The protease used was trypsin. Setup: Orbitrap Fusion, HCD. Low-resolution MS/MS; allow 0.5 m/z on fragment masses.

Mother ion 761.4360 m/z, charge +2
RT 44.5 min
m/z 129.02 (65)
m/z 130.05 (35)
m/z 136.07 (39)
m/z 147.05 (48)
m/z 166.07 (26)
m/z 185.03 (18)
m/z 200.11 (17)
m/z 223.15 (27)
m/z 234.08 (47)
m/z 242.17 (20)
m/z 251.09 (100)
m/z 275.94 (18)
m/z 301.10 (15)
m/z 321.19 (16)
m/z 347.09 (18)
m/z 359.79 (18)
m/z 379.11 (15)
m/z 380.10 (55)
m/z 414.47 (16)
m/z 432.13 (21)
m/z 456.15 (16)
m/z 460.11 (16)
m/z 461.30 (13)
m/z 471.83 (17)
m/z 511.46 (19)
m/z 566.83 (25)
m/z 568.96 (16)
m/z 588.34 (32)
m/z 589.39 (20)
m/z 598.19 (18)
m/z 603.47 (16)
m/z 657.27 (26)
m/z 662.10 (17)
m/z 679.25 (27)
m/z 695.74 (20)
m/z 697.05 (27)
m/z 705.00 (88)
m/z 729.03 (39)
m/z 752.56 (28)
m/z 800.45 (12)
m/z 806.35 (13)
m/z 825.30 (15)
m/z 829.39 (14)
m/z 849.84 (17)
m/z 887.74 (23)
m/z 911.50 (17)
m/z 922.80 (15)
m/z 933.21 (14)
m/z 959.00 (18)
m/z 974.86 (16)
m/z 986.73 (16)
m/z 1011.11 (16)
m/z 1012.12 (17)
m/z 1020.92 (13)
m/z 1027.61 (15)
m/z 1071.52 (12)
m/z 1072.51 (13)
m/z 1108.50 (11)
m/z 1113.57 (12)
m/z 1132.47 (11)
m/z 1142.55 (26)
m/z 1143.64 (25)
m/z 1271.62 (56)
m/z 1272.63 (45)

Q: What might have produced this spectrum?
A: LHEAEILKQLAEK (confidence 0.99)

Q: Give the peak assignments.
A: 129.02 [y1-H2O] | 147.05 [y1] | 223.15 [a2] | 251.09 [b2] | 347.09 [y3] | 380.10 [b3] | 460.11 [y4] | 471.83 [y8^2] | 588.34 [y5] | 705.00 [y12^2] | 752.56 [parent-H2O^2] | 806.35 [b7] | 829.39 [y7] | 1071.52 [y9] | 1142.55 [y10] | 1271.62 [y11] | 1272.63 [y11+i]